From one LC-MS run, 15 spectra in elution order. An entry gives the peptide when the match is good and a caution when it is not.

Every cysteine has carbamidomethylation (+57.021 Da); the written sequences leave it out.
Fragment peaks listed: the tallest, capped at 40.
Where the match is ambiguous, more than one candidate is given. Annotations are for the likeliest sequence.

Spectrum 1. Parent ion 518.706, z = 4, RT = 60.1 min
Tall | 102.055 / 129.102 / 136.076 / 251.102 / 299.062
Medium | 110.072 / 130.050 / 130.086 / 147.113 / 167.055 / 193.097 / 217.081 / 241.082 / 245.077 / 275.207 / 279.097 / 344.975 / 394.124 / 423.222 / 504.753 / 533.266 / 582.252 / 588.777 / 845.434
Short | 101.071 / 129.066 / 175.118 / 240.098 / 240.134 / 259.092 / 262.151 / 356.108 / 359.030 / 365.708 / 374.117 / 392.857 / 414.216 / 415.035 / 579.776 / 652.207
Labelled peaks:
y1+ +K 147.113
y2+ +K 275.207
y9++ 582.252
b2+ +DY 279.097
b3+ +D 394.124
b5+ +EE 652.207
y1-H2O+ 129.102
y1-NH3+ 130.086
y6-H3PO4++ 365.708
y7-H3PO4+ 845.434
y7-H3PO4++ 423.222
y8-H3PO4++ 504.753
y9-H3PO4++ 533.266
a2+ 251.102
DE-CO internal 217.081
EE-H2O internal 241.082
DE internal 245.077
EE internal 259.092
DEE-H2O internal 356.108
DEE internal 374.117
imm Q 101.071
imm E 102.055
imm Y 136.076
Plausible peptides: {"DYDEEEQGYDS(ph)EKEKK": 0.99}

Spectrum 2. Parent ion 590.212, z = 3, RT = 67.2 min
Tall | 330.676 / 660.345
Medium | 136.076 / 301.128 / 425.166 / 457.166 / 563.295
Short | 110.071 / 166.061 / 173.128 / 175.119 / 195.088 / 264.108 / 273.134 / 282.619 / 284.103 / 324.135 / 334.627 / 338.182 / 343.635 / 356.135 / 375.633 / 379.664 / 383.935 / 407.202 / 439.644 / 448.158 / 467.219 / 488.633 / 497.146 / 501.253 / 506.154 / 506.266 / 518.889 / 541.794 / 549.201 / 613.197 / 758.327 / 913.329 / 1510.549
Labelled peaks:
y1+ +R 175.119
y2+ +Y 338.182
y6+ 758.327
y6++ 379.664
b2+ +YH 301.128
b8++ 506.154
y3-H3PO4+ 407.202
y4-H3PO4+ 506.266
y5-H3PO4+ 563.295
y6-H3PO4+ 660.345
y6-H3PO4++ 330.676
b5-H3PO4++ 282.619
b6-H3PO4++ 356.135
b8-H3PO4+ 913.329
b8-H3PO4++ 457.166
b8-H2O++ 497.146
a2+ 273.134
HG internal 195.088
imm H 110.071
imm Y 136.076
Plausible peptides: {"YHGHS(ph)M(ox)SDPGVS(ph)YR": 0.98}

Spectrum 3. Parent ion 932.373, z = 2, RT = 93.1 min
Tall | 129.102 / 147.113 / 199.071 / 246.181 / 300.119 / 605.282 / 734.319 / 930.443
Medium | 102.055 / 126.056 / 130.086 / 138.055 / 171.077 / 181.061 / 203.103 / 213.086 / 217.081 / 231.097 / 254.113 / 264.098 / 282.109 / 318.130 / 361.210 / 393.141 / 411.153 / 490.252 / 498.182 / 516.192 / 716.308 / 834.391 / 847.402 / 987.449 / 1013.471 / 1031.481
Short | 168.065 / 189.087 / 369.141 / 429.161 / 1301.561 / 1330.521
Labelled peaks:
y1+ +K 147.113
y2+ +V 246.181
y3+ +D 361.210
y4+ +E 490.252
y5+ +D 605.282
y6+ +E 734.319
y7+ +I 847.402
b2+ +ES 217.081
b3+ +T 318.130
y1-H2O+ 129.102
y1-NH3+ 130.086
y6-H2O+ 716.308
y8-H3PO4+ 930.443
y9-H3PO4+ 1031.481
b2-H2O+ 199.071
b3-H2O+ 300.119
b4-H2O+ 429.161
b5-H2O+ 516.192
a1+ 102.055
a2+ 189.087
TE-CO internal 203.103
TE-H2O internal 213.086
TE internal 231.097
Plausible peptides: {"ESTESSNTT(ph)IEDEDVK": 0.80, "ESTESSNT(ph)TIEDEDVK": 0.15}
Localization is not certain.

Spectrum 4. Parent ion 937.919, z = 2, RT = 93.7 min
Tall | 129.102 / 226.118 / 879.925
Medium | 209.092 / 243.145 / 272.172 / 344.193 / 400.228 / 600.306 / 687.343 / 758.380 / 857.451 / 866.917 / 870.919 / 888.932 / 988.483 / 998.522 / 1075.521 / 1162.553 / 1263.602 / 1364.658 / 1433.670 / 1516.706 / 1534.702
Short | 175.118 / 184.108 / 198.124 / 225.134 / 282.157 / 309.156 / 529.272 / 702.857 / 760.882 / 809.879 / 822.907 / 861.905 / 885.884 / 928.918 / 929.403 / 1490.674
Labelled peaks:
y1+ +R 175.118
y2+ +P 272.172
y3+ +Q 400.228
y4+ +E 529.272
y5+ +A 600.306
y6+ +S 687.343
y7+ +A 758.380
y8+ +V 857.451
y9+ +M 988.483
y10+ +S 1075.521
y11+ +S 1162.553
y12+ +T 1263.602
y13+ +T 1364.658
b2+ +NK 243.145
b3+ +T 344.193
y14-H3PO4+ 1433.670
y15-H3PO4+ 1534.702
b2-H2O+ 225.134
b2-NH3+ 226.118
parent-H3PO4++ 888.932
parent-H2O++ 928.918
parent-NH3++ 929.403
Plausible peptides: {"NKTS(ph)TTSSMVASAEQPR": 0.95}

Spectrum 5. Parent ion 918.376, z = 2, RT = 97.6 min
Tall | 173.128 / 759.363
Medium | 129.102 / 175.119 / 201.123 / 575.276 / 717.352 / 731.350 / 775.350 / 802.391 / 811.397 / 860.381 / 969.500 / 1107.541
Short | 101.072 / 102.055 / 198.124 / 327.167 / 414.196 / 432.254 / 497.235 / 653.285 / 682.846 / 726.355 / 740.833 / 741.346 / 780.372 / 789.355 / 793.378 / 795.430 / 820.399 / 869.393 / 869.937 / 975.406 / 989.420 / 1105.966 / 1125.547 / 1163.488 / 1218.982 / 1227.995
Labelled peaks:
y1+ +R 175.119
y5+ 575.276
y7+ +PS 759.363
y9+ +PI 969.500
y13++ 740.833
y7-H2O+ 741.346
y11-H3PO4+ 1125.547
y14-H3PO4++ 775.350
b11-H3PO4+ 1163.488
parent-H3PO4++ 869.393
imm E 102.055
Plausible peptides: {"TSS(ph)KESS(ph)PIPSPTSDR": 0.60, "TSS(ph)KES(ph)SPIPSPTSDR": 0.20, "another sequence or form": 0.20}
Localization is not certain.

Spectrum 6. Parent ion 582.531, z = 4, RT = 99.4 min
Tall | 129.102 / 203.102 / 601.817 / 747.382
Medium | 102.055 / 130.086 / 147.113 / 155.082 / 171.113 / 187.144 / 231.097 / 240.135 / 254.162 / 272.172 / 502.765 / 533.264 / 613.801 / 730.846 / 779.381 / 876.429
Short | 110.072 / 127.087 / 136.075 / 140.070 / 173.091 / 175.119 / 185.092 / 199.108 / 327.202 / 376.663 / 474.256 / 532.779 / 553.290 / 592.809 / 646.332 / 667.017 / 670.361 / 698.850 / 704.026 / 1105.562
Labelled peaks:
y1+ +K 147.113
y5+ 646.332
y6+ +T 747.382
y7+ +E 876.429
y8++ +K 502.765
y9+ +T 1105.562
y9++ 553.290
y10++ +P 601.817
b2+ +TE 231.097
y1-H2O+ 129.102
y1-NH3+ 130.086
y10-H2O++ 592.809
a2+ 203.102
PT-CO internal 171.113
PT internal 199.108
PTK internal 327.202
imm E 102.055
Plausible peptides: {"TETQEKNT(ph)LPTKETIEQEK": 0.60, "TET(ph)QEKNTLPTKETIEQEK": 0.35}
Localization is not certain.

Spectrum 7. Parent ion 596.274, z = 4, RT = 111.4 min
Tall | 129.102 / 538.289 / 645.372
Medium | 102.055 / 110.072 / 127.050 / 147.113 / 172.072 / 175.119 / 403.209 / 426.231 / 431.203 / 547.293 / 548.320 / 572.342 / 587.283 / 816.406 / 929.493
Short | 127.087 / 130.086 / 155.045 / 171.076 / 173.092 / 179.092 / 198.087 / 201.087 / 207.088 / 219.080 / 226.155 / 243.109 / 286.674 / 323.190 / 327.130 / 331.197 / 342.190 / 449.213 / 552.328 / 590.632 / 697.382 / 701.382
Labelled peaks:
y1+ +K 147.113
y5+ 572.342
y5++ 286.674
y6+ +E 701.382
y7+ +D 816.406
y8+ +I 929.493
b2+ +GN 172.072
b3+ +A 243.109
y1-H2O+ 129.102
y1-NH3+ 130.086
y6-H2O++ 342.190
b2-NH3+ 155.045
EPAK internal 426.231
imm E 102.055
Plausible peptides: {"GNAEGS(ph)SDEEGKLVIDEPAKEK": 0.45, "GNAEGSS(ph)DEEGKLVIDEPAKEK": 0.45}
Localization is not certain.

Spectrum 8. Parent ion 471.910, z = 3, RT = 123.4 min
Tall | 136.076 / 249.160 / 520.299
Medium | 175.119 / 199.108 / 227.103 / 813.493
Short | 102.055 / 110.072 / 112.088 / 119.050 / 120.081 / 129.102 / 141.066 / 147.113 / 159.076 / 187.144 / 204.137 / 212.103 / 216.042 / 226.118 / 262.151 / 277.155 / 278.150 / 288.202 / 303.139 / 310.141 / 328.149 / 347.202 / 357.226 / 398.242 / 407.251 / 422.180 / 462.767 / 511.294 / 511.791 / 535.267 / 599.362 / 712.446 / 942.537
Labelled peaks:
y1+ +R 175.119
y2+ +I 288.202
b2+ +YI 277.155
y3-H3PO4+ 357.226
y5-H3PO4+ 599.362
y6-H3PO4+ 712.446
y7-H3PO4+ 813.493
y7-H3PO4++ 407.251
y8-H3PO4+ 942.537
y9-H3PO4++ 520.299
a2+ 249.160
PE-CO internal 199.108
PE internal 227.103
PET-H2O internal 310.141
PET internal 328.149
imm E 102.055
imm R-NH3 112.088
imm Y 136.076
Plausible peptides: {"YIPETLNKS(ph)IR": 0.99}

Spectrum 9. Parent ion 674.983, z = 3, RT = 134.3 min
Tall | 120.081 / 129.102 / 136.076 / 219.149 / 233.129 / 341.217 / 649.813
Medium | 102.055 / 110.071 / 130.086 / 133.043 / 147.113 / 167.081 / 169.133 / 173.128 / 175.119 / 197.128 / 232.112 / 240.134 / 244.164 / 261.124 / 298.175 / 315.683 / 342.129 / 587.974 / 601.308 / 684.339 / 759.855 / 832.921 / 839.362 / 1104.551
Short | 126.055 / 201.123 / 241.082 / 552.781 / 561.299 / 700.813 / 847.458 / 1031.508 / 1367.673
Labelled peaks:
y1+ +K 147.113
y2+ +P 244.164
y3+ +P 341.217
y7+ 847.458
y9+ +PC 1104.551
y9++ 552.781
y10++ +P 601.308
b2+ +YP 261.124
y1-H2O+ 129.102
y1-NH3+ 130.086
y12-H3PO4+ 1367.673
y12-H3PO4++ 684.339
y15-H3PO4++ 832.921
a2+ 233.129
PV-CO internal 169.133
VT-CO internal 173.128
PV internal 197.128
VT internal 201.123
PVT internal 298.175
imm C(cam) 133.043
imm Y 136.076
Plausible peptides: {"YPPVTPS(ph)PPCQSKYPPK": 0.98}

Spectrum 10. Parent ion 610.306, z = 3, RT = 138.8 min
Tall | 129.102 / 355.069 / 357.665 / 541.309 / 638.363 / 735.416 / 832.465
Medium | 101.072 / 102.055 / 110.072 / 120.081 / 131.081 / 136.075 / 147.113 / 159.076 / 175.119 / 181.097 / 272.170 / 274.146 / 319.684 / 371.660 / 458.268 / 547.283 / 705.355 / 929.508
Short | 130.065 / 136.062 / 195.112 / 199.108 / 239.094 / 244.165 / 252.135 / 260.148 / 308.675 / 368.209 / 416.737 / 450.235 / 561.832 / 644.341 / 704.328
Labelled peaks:
y1+ +R 175.119
y2+ +P 272.170
y5+ +PAT 541.309
y6+ +P 638.363
y6++ 319.684
y7+ +P 735.416
y7++ 368.209
y8+ +P 832.465
y8++ 416.737
y9+ +P 929.508
b2+ +SA 159.076
b8-H3PO4+ 705.355
a2+ 131.081
PT-H2O internal 181.097
PP internal 195.112
PT internal 199.108
Plausible peptides: {"SAPTAPT(ph)PPPPPPPATPR": 0.85, "SAPT(ph)APTPPPPPPPATPR": 0.10}
Localization is not certain.

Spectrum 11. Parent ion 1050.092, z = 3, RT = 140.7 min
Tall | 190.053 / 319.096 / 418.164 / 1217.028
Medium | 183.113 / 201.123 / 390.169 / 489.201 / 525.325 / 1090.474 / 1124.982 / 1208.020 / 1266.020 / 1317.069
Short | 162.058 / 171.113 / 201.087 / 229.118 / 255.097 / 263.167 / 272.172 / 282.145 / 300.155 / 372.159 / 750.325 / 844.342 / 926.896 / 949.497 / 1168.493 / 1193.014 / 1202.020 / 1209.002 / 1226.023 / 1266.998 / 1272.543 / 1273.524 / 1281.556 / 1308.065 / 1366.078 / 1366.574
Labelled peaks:
y2+ +PR 272.172
y4+ +PR 525.325
y4++ 263.167
y8+ 949.497
y15++ 926.896
y18++ +PTE 1090.474
y21++ +PSS(ph) 1266.020
b1+ +(ac)-M(ox) 190.053
b2+ +E 319.096
b3+ +V 418.164
b4+ +A 489.201
y19-H3PO4++ 1124.982
y20-H3PO4++ 1168.493
y21-H3PO4++ 1217.028
y22-H3PO4++ 1281.556
y23-H3PO4++ 1317.069
b2-CH4SO+ 255.097
a1+ 162.058
a3+ 390.169
VA internal 171.113
AE internal 201.087
EV-CO internal 201.123
EV internal 229.118
EVA-H2O internal 282.145
EVA internal 300.155
Plausible peptides: {"(ac)-M(ox)EVAEPSS(ph)PTEEEEEEEEHSAEPRPR": 0.90}

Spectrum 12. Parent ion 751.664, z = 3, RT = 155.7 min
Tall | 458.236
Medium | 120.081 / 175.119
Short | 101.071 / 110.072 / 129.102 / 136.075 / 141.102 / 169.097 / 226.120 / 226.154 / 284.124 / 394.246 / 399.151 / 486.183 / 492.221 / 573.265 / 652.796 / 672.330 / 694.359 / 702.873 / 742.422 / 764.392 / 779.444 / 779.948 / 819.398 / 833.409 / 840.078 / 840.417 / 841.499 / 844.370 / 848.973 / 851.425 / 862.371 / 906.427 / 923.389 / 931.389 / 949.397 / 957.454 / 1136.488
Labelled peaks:
y1+ +R 175.119
y4+ +PGE 458.236
y5+ +D 573.265
y6+ +V 672.330
y7+ +F 819.398
y8+ +S 906.427
y10+ +DD 1136.488
y12++ +PA 652.796
b2+ +KP 226.154
b4+ +S(ph)V 492.221
b8+ 862.371
b9+ +S 949.397
b4-H3PO4+ 394.246
b8-H3PO4+ 764.392
b8-H2O+ 844.370
b9-H3PO4+ 851.425
b9-H2O+ 931.389
PA-CO internal 141.102
PA internal 169.097
PAD internal 284.124
PADD internal 399.151
PADDS internal 486.183
imm F 120.081
Plausible peptides: {"KPS(ph)VPDSASPADDSFVDPGER": 0.95}

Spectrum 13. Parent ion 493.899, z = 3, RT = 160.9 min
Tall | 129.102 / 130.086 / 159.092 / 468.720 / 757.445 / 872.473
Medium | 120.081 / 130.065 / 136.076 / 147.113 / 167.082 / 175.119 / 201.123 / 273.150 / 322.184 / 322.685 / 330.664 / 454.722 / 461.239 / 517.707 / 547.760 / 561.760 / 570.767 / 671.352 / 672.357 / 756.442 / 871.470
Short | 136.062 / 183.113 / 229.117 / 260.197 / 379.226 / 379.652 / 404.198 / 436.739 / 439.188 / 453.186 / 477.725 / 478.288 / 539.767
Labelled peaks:
y1+ +K 147.113
y2+ +L 260.197
b5++ 379.652
b6++ +F 453.186
b7++ +E 517.707
y1-H2O+ 129.102
y1-NH3+ 130.086
b4-H3PO4++ 273.150
b5-H3PO4++ 330.664
b6-H3PO4++ 404.198
b7-H3PO4++ 468.720
b8-H3PO4++ 561.760
parent-H3PO4+++ 461.239
imm F 120.081
imm Y 136.076
imm W 159.092
Plausible peptides: {"RRYS(ph)DFEWLK": 0.99}

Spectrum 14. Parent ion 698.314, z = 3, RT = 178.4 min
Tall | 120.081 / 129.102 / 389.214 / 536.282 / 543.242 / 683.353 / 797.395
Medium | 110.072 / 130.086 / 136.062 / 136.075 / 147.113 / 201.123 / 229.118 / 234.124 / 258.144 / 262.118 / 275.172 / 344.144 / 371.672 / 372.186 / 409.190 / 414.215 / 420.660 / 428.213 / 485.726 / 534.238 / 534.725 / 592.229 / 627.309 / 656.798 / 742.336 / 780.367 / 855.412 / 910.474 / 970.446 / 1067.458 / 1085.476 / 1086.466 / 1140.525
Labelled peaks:
y1+ +K 147.113
y2+ +Q 275.172
y3+ +N 389.214
y4+ +F 536.282
y5+ +F 683.353
y6+ +N 797.395
y7+ +L 910.474
y9+ +DD 1140.525
y10++ +L 627.309
y12++ +DD 742.336
b2++ +KK 129.102
b7++ 420.660
b10++ +LDD 592.229
y1-NH3+ 130.086
y2-NH3+ 258.144
y3-NH3+ 372.186
y6-NH3+ 780.367
b7-H3PO4++ 371.672
b8-H3PO4+ 855.412
b8-H3PO4++ 428.213
b9-H3PO4+ 970.446
b9-H3PO4++ 485.726
b10-H3PO4+ 1085.476
b10-H3PO4++ 543.242
b12-H3PO4++ 656.798
DL-CO internal 201.123
DL internal 229.118
NF-CO internal 234.124
NF internal 262.118
DDL internal 344.144
NFF internal 409.190
imm F 120.081
Plausible peptides: {"KKDAS(ph)DDLDDLNFFNQK": 0.99}

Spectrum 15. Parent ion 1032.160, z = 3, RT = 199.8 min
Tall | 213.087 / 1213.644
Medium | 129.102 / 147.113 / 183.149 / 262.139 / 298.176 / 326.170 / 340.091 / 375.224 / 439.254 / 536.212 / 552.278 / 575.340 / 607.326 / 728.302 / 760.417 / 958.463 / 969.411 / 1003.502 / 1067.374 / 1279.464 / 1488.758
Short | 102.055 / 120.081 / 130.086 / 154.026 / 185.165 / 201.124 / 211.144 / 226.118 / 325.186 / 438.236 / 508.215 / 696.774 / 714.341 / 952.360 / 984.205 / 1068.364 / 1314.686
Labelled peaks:
y1+ +K 147.113
y7+ 714.341
y9+ +PF 958.463
b2+ +SI 201.124
y1-H2O+ 129.102
y1-NH3+ 130.086
imm F 120.081
Plausible peptides: {"SINKLDS(ph)PDPFKLNDPFQPFPGNDSPK": 0.30, "S(ph)INKLDSPDPFKLNDPFQPFPGNDSPK": 0.30, "another sequence or form": 0.40}
Localization is not certain.

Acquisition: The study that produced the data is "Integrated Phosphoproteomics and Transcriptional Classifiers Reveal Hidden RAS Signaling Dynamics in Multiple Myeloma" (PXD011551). The biological material was derived from Homo sapiens. Cells lysed in guanidine HCl, trypsin digested, desalted on C18, phosphopeptides enriched by Fe3+-IMAC; nanoLC 3.5 h gradient on C18, Q Exactive Plus, data-dependent HCD, label-free. Recorded for this sample: health: multiple myeloma; strain: AMO-1; extract: phosphopeptide enrichment (Fe3+-IMAC). Protein cleavage by trypsin. How were the spectra acquired? On Q Exactive Plus, using HCD.